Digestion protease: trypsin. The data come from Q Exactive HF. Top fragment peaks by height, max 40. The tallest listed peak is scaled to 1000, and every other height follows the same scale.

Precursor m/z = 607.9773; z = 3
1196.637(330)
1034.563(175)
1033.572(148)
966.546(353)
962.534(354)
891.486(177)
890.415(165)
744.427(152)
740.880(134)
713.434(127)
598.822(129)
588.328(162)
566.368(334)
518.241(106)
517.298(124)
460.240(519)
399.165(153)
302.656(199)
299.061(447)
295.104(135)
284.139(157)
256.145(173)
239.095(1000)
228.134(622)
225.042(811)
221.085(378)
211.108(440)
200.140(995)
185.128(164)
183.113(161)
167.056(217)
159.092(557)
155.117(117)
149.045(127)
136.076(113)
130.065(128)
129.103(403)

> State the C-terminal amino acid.
Lysine (K)

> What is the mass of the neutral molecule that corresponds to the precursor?
The calculation (m/z − 1.00728) × 3 returns 1820.910 Da.

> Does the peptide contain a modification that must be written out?
No, none.

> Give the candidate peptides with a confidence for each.
NLDPWYAAFGVKPTDK
How sure: 99%
Could also be: nothing close

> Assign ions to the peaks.
- 129.103: y1-H2O+
- 136.076: imm. Y
- 159.092: imm. W
- 200.140: a2+
- 211.108: b2-NH3+
- 228.134: b2+
- 256.145: int PW-CO
- 284.139: int PW
- 399.165: int DPW
- 460.240: y4+
- 517.298: y10++
- 518.241: int PWYA
- 588.328: y5+
- 598.822: y11++
- 744.427: y7+
- 891.486: y8+
- 962.534: y9+
- 1033.572: y10+
- 1196.637: y11+

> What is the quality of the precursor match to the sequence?
Calculated m/z 607.9772 implies an error of +0.2 ppm.

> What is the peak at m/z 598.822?
At m/z 598.822 the ion is y11++, which denotes the last 11 residues (YAAFGVKPTDK), charge 2+.